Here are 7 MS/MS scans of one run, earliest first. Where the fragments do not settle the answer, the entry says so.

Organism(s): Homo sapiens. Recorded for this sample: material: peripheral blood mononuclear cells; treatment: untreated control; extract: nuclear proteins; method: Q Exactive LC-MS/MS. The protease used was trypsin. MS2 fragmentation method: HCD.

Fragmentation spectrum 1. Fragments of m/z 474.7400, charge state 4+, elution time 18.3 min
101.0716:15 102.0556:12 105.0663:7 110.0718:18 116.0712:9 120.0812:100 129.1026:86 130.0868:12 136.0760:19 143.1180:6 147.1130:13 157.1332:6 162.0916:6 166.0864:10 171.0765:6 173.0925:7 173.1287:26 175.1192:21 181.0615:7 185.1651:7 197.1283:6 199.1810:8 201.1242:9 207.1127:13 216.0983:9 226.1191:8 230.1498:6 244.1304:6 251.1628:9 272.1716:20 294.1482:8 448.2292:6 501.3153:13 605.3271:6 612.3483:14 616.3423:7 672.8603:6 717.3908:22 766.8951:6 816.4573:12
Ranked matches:
- FSQ(deam)STGDIDKVTDTKPR, 0.90
- FSQSTGDIDKVTDTKPR selected as M+1, 0.10
Peak annotations under the best match: 120.0812 is F immonium, 175.1192 is y1, 207.1127 is a2, 251.1628 is y4(2+), 272.1716 is y2, 501.3153 is y4, 616.3423 is y5, 672.8603 is y12(2+), 717.3908 is y6, 766.8951 is y14(2+), 816.4573 is y7

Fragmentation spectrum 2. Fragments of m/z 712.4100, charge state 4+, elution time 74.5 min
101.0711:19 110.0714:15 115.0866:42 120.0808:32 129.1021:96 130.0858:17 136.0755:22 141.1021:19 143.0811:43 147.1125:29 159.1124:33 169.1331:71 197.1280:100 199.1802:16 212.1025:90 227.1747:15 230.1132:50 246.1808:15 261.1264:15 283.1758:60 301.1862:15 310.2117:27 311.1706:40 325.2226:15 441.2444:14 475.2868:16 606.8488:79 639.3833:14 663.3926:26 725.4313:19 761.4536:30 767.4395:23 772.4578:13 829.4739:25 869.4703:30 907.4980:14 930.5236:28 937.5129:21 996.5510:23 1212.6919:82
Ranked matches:
- AASVPVKGSLGQGTAPVLPGKTGPTVTQVK selected as M+1, 0.90
Peak annotations: 101.0711 is Q immonium, 115.0866 is a2, 129.1021 is y1-18, 130.0858 is y1-17, 143.0811 is b2, 147.1125 is y1, 169.1331 is VP-28 internal, 197.1280 is VP internal, 212.1025 is b3-18, 230.1132 is b3, 246.1808 is y2, 283.1758 is PGK internal, 310.2117 is PVL internal, 311.1706 is b4-18, 325.2226 is PVK internal, 441.2444 is PGKTG internal, 475.2868 is y4, 606.8488 is y12(2+), 663.3926 is y13(2+), 761.4536 is y15(2+), 772.4578 is y7, 829.4739 is y8, 930.5236 is y9, 1212.6919 is y12

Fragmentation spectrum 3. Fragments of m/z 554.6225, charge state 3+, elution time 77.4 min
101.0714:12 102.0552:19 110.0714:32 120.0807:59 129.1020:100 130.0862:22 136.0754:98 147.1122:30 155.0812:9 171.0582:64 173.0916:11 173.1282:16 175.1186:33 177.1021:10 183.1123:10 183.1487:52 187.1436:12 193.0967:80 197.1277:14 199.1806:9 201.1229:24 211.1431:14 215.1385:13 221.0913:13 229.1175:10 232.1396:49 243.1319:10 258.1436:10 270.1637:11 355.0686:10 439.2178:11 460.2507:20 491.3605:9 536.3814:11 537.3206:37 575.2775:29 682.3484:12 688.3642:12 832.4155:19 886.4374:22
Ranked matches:
- PIFKDTQGSLDLDGR, 0.99
Peak annotations: 101.0714 is Q immonium, 120.0807 is F immonium, 175.1186 is y1, 183.1487 is a2, 211.1431 is b2, 232.1396 is y2, 258.1436 is GSL internal, 460.2507 is y4, 575.2775 is y5, 688.3642 is y6, 832.4155 is y8

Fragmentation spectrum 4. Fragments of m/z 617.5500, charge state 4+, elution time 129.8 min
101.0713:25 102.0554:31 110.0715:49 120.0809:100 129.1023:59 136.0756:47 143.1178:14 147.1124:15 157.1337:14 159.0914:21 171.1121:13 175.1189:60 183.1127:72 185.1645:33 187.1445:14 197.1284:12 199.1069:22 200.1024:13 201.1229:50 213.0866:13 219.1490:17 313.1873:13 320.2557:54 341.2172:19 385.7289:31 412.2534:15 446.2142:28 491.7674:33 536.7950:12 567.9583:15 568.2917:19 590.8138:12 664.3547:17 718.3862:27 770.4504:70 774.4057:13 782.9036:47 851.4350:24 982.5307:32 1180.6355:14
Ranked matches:
- EVEGTSYHESLYNALQSLRDR, 0.90
Peak annotations: 101.0713 is Q immonium, 102.0554 is a1, 110.0715 is H immonium, 136.0756 is Y immonium, 175.1189 is y1, 201.1229 is a2, 313.1873 is ALQ internal, 536.7950 is y9(2+), 567.9583 is y14(3+), 568.2917 is y14(3+) M+1, 718.3862 is y12(2+), 782.9036 is y13(2+), 851.4350 is y14(2+)

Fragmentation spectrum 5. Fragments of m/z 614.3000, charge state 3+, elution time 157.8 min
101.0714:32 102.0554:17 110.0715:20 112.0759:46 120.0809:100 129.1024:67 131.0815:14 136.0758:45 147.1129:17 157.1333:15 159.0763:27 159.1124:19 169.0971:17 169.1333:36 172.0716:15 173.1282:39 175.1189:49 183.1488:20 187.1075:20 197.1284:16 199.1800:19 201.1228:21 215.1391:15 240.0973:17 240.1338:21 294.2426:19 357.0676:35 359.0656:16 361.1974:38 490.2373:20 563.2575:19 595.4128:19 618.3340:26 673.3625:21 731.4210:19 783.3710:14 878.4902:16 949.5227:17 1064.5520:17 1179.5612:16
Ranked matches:
- VSAQQ(deam)FDDAFLKEWR, 0.50
- VSAQ(deam)QFDDAFLKEWR, 0.45
Peak annotations under the best match: 101.0714 is Q immonium, 102.0554 is E immonium, 120.0809 is F immonium, 159.1124 is a2, 169.0971 is b2-18, 175.1189 is y1, 187.1075 is b2, 240.1338 is b3-18, 361.1974 is y2, 490.2373 is y3, 618.3340 is y4, 731.4210 is y5, 783.3710 is y12-18(2+), 878.4902 is y6, 949.5227 is y7, 1064.5520 is y8

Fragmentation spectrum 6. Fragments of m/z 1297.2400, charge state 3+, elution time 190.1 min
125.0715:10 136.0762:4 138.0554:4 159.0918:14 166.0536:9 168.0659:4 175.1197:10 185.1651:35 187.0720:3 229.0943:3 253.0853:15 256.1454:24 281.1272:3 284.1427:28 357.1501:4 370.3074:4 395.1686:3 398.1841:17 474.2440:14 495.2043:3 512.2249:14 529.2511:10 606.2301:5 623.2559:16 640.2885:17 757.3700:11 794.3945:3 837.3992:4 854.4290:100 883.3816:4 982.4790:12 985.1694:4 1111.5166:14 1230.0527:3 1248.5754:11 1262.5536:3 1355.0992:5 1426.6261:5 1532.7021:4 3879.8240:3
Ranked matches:
- DAPWNNQPDAAWNSQFEGPWNSQHEQPPWGGGQR selected as M+1, 0.75
Peak annotations: 159.0918 is W immonium, 175.1197 is y1, 187.0720 is b2, 229.0943 is NN internal, 357.1501 is NNQ internal, 395.1686 is QHE internal, 398.1841 is PWN internal, 474.2440 is y5, 512.2249 is PWNN internal, 757.3700 is y7, 837.3992 is y8-17, 854.4290 is y8, 982.4790 is y9, 1111.5166 is y10, 1248.5754 is y11, 1355.0992 is y23(2+)

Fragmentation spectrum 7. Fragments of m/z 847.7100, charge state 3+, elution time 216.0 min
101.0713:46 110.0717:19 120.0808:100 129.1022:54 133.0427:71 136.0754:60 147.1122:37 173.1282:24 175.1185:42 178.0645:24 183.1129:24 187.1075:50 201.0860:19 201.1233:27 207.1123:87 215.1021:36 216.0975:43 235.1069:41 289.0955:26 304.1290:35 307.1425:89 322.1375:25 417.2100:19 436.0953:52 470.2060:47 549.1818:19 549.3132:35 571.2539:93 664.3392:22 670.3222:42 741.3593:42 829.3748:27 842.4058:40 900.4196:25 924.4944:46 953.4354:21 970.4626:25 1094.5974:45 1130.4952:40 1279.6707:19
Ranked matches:
- SFSLC(cam)C(cam)DLLSQ(deam)VC(cam)QTAVTYC(cam)K, 0.90
- SFSLC(cam)C(cam)DLLSQVC(cam)QTAVTYC(cam)K selected as M+1, 0.10
Peak annotations under the best match: 101.0713 is Q immonium, 120.0808 is F immonium, 129.1022 is y1-18, 133.0427 is C(cam) immonium, 136.0754 is Y immonium, 147.1122 is y1, 173.1282 is SL-28 internal, 183.1129 is SL-18 internal, 201.1233 is SL internal, 207.1123 is a2, 235.1069 is b2, 289.0955 is C(cam)Q internal, 304.1290 is b3-18, 307.1425 is y2, 322.1375 is b3, 417.2100 is b4-18, 436.0953 is C(cam)C(cam)D internal, 470.2060 is y3, 549.1818 is LC(cam)C(cam)D internal, 571.2539 is y4, 670.3222 is y5, 741.3593 is y6, 842.4058 is y7, 953.4354 is y8-17, 970.4626 is y8, 1130.4952 is y9
Likely co-fragmented peptide: DVAENAGLFIDFVQR, 2+, precursor 847.43. Ions: 175.1185 is y1, 215.1021 is b2, 549.3132 is y4, 664.3392 is y5, 924.4944 is y7, 1094.5974 is y9, 1279.6707 is y11